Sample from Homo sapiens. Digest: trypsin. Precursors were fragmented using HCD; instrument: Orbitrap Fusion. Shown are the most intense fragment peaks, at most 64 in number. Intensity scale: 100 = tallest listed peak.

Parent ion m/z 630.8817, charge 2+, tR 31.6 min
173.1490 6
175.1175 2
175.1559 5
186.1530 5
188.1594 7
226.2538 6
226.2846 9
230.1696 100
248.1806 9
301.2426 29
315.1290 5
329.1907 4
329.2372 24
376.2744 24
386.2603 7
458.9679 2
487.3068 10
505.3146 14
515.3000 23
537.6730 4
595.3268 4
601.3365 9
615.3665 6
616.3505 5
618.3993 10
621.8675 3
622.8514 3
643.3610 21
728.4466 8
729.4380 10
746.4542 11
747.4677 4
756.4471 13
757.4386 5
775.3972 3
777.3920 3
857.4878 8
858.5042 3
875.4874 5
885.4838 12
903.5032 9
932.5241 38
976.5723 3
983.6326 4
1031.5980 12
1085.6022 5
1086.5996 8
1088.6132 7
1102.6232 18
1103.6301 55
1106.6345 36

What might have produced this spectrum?
[TMT6plex]-VGEQLEK[TMT6plex] (0.99)

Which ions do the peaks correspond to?
ion	m/z
cleaved tag	230.1696
a1	301.2426
GEQ internal	315.1290
b1	329.2372
y1	376.2744
b2	386.2603
a3	487.3068
y2	505.3146
b3	515.3000
a4	615.3665
y3	618.3993
prec-H2O^2	621.8675
b4	643.3610
y4-H2O	728.4466
y4-NH3	729.4380
y4	746.4542
b5	756.4471
y5-H2O	857.4878
y5	875.4874
b6	885.4838
y6	932.5241

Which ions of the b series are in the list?
b1, b2, b3, b4, b5 and b6.